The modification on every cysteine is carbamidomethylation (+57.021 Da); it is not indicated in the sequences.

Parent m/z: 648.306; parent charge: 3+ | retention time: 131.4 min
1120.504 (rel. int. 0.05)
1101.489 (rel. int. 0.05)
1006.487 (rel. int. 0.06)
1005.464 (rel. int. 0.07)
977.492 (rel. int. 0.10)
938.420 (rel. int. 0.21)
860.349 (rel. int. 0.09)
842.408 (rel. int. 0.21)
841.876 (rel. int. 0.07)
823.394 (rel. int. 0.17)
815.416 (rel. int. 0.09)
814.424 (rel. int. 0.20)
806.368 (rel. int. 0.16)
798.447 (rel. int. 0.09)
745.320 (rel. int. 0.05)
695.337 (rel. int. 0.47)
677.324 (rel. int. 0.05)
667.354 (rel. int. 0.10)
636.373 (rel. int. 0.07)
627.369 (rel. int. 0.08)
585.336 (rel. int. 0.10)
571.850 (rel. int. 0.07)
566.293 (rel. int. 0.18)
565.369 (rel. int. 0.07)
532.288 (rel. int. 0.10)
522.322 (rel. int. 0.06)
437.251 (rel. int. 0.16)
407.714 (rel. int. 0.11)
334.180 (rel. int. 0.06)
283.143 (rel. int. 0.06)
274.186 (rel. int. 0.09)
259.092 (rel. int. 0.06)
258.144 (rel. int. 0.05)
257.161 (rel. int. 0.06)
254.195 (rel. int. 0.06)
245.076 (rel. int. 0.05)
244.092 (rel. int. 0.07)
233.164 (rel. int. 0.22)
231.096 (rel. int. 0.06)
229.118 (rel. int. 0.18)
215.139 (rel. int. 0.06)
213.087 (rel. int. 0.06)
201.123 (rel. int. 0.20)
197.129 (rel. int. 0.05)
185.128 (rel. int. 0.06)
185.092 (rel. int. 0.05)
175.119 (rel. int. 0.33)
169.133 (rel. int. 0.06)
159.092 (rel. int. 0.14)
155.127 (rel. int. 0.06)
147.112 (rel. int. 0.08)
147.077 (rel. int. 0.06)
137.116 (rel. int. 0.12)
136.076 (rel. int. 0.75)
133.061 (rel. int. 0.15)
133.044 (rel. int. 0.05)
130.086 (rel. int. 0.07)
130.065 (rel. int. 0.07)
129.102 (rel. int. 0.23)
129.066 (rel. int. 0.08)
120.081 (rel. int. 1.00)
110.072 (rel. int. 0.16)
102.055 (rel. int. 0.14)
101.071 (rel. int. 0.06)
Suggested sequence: FLDRYFYN[+0.9840]QEEYVR
Est. probability: 99%
Mods: deamidation on N8; Precursor neutral mass: 1941.896 Da; Stretches of unproven order: F1-L2, D3-R4, Y5-F6, Q9-E10
Peak identities:
ion	m/z
imm(Q)	101.071
imm(E)	102.055
imm(F)	120.081
imm(Y)	136.076
y1	175.119
internal LD-CO	201.123
internal LD	229.118
internal EE-CO	231.096
a2	233.164
internal N[+0.9840]Q	244.092
y2-NH3	257.161
internal EE	259.092
y2	274.186
y3	437.251
b4	532.288
y4	566.293
y5-H2O	677.324
b11-NH3++	745.320
y6-NH3	806.368
y6	823.394
y12++	841.876
y7	938.420
y8	1101.489
b8	1120.504

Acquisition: Organism of origin: Homo sapiens. The sample: material: breast tumour tissue (FFPE) spiked with super-SILAC mix. Which fragmentation method? HCD.